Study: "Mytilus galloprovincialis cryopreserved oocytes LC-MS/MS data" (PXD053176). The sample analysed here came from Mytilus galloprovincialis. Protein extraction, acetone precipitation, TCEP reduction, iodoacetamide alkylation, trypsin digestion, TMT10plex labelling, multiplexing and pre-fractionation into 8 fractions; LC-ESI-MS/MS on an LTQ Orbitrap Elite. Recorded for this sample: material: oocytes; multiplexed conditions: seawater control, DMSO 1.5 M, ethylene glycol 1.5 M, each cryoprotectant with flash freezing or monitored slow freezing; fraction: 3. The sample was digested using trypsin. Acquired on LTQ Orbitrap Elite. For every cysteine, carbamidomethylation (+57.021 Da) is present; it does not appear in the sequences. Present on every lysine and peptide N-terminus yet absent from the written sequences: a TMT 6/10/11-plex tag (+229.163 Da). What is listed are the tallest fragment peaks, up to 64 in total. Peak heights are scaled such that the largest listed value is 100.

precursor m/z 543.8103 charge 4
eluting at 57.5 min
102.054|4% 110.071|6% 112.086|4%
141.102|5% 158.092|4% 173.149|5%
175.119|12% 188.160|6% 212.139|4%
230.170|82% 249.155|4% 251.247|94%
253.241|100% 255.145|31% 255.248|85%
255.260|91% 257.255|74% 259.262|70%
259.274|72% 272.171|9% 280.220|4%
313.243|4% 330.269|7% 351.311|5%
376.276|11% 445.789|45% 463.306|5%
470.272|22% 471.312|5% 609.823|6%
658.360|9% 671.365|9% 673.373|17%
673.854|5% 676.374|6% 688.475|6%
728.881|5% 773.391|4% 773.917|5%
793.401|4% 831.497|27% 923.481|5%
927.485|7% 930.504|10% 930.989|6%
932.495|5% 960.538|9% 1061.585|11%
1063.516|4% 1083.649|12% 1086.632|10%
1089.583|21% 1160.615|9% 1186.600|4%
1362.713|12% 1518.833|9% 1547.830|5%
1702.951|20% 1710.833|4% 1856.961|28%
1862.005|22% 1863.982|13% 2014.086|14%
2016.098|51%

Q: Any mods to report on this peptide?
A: Negative.

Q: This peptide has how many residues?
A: The peptide has 13 residues.

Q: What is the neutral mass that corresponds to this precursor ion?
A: 2171.212 Da, which is the difference m/z − 1.00728 multiplied by 4.

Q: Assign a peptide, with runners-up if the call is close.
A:
* KEDEEAGQKPTPR	0.99

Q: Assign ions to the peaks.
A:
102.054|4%[imm E] 110.071|6%[?] 112.086|4%[imm R-NH3]
141.102|5%[?] 158.092|4%[y1-NH3] 173.149|5%[?]
175.119|12%[y1] 188.160|6%[?] 212.139|4%[?]
230.170|82%[whole tag] 249.155|4%[?] 251.247|94%[?]
253.241|100%[?] 255.145|31%[y2-NH3] 255.248|85%[?]
255.260|91%[?] 257.255|74%[?] 259.262|70%[?]
259.274|72%[?] 272.171|9%[y2] 280.220|4%[?]
313.243|4%[?] 330.269|7%[?] 351.311|5%[?]
376.276|11%[?] 445.789|45%[?] 463.306|5%[?]
470.272|22%[y4] 471.312|5%[?] 609.823|6%[?]
658.360|9%[?] 671.365|9%[y10²⁺] 673.373|17%[?]
673.854|5%[?] 676.374|6%[?] 688.475|6%[a2]
728.881|5%[y11²⁺] 773.391|4%[?] 773.917|5%[?]
793.401|4%[y12²⁺] 831.497|27%[b3] 923.481|5%[?]
927.485|7%[?] 930.504|10%[?] 930.989|6%[?]
932.495|5%[?] 960.538|9%[b4] 1061.585|11%[a5]
1063.516|4%[?] 1083.649|12%[y8] 1086.632|10%[?]
1089.583|21%[b5] 1160.615|9%[b6] 1186.600|4%[?]
1362.713|12%[?] 1518.833|9%[?] 1547.830|5%[?]
1702.951|20%[b9] 1710.833|4%[?] 1856.961|28%[?]
1862.005|22%[?] 1863.982|13%[?] 2014.086|14%[?]
2016.098|51%[?]